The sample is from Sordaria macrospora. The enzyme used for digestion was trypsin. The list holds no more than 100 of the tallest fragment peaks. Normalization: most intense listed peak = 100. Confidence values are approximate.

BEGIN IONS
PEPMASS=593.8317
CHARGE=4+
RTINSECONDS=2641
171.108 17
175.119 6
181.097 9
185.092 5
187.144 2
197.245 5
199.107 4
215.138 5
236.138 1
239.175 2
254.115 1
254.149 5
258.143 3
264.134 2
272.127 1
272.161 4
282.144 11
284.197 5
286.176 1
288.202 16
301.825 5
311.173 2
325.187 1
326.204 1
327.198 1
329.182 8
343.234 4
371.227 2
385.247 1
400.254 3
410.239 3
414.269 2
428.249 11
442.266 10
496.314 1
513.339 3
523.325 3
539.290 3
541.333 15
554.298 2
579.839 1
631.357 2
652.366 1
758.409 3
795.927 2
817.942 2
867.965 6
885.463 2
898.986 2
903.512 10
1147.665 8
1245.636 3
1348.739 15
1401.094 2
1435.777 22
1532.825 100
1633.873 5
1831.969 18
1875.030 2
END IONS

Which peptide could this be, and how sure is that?
VAITGVPTTPSSNGAVPLRHELR
Certainty: 99%
Lower-ranked matches: none

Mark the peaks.
1532.825  y14
1435.777  y13
1831.969  y17
288.202  y2
541.333  b6
1348.739  y12
442.266  b5
903.512  y7-NH3
181.097  internal PT-H2O
1147.665  y10
175.119  y1
867.965  y16++
215.138  internal IT
254.149  internal GVP
284.197  b3
185.092  internal PS
1633.873  y15
199.107  internal PT
272.161  internal ITG
258.143  internal TGV
758.409  y22+++
523.325  b6-H2O
513.339  a6
631.357  y11++
371.227  internal ITGV
414.269  a5
187.144  internal IT-CO
554.298  y4
385.247  b4
325.187  internal GAVP
286.176  internal AIT

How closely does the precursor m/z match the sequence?
The calculated m/z equals 593.8316; accordingly, the error equals +0.2 ppm.

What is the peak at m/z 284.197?
The ion b3 gives the peak at m/z 284.197; it corresponds to the first 3 residues (VAI), charge 1+.